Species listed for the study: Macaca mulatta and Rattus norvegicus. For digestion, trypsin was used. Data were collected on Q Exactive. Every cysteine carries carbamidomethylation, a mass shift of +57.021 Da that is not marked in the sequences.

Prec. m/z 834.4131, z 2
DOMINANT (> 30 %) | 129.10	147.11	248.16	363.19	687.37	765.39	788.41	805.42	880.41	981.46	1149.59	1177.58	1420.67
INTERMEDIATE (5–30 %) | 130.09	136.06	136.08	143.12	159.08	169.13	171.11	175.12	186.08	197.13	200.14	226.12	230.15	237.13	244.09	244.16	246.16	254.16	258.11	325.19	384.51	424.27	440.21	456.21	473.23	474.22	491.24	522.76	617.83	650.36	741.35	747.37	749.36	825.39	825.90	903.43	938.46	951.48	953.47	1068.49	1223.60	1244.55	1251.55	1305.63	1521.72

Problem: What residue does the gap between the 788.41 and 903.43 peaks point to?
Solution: Gap: 115.02 | Match: aspartate (D) | Residue mass: 115.03

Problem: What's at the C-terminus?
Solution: That is lysine (K).

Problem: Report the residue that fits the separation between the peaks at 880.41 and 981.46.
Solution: The spacing comes out at 101.05. That corresponds to threonine (T), residue mass 101.05.

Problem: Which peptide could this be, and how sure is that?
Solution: AVPRPEDDTPVQDTK
Confidence: high
Other possibilities: none close

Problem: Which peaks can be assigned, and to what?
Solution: 129.10 y1-H2O, 130.09 y1-NH3, 143.12 a2, 147.11 y1, 169.13 internal VP-CO, 171.11 b2, 197.13 internal VP, 230.15 y2-H2O, 244.09 internal QD, 248.16 y2, 254.16 internal PR, 363.19 y3, 424.27 b4, 440.21 internal PVQD, 473.23 y4-H2O, 474.22 y4-NH3, 491.24 y4, 650.36 b6, 687.37 y6, 747.37 b7-H2O, 749.36 y13++, 765.39 b7, 788.41 y7, 825.90 precursor-NH3++, 880.41 b8, 903.43 y8, 981.46 b9, 1149.59 a11, 1177.58 b11, 1244.55 y11, 1305.63 b12, 1420.67 b13, 1521.72 b14

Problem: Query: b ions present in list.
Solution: b2, b4, b6, b7, b8, b9, b11, b12, b13 and b14.

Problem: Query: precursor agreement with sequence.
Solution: Against the calculated m/z of 834.4154, the error is -2.7 ppm.